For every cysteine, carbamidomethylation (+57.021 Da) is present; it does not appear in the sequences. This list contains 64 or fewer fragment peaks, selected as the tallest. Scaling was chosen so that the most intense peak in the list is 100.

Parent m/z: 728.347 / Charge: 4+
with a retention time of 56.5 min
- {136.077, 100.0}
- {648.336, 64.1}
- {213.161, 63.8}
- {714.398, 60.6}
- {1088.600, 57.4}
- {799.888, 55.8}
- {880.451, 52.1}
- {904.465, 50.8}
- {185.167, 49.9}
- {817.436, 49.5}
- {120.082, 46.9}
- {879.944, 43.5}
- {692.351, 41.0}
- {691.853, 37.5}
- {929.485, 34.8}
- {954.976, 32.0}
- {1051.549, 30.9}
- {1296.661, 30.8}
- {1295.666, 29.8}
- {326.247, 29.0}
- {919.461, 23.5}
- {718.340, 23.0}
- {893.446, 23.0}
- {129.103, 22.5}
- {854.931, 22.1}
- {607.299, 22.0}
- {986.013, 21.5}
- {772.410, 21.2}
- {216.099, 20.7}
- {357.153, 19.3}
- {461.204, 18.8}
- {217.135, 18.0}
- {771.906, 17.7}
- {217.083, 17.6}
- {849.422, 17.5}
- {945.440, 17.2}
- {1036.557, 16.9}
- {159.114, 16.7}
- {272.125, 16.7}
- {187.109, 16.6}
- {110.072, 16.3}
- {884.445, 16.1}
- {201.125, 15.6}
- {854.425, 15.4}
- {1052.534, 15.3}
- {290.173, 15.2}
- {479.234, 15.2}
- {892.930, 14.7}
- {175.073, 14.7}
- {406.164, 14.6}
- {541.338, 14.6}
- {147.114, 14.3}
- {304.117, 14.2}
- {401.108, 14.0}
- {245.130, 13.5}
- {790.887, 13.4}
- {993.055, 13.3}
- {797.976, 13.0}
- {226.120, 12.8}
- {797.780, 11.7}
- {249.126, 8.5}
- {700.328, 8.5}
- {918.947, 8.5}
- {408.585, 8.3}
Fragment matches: 357.15 is y3, 607.30 is y5, 817.44 is y7, 904.47 is y8, 1051.55 is y9, 1295.67 is y11, 648.34 is y11++, 691.85 is y12++, 799.89 is y14++, 849.42 is y15++, 892.93 is y16++, 175.07 is b2, 461.20 is b5, 718.34 is b8, 790.89 is y14-H2O++, 700.33 is b8-H2O, 945.44 is b11-H2O, 216.10 is int. ASG, 304.12 is int. SES, 479.23 is int. SPFF, 110.07 is immonium H, 120.08 is immonium F, 136.08 is immonium Y, 692.35 is y12++ isotope, 1296.66 is y11 isotope
Sequence: SSSQASGITGSYSVSESPFFSPIHLHSN
Estimated probability: 0.90
Lower-ranked matches: -
Mods: none
Molecular formula: C127H188N34O45
Bond coverage: 13 of 27
Observed mass: 2909.359 Da
Residues the ladder does not order: S3-A5, S6-I8, T9-Y12, S15-E16, P18-F19, P22-I23, H24-L25, H26-N28

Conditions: Material from Homo sapiens was analysed. Frag. method: HCD.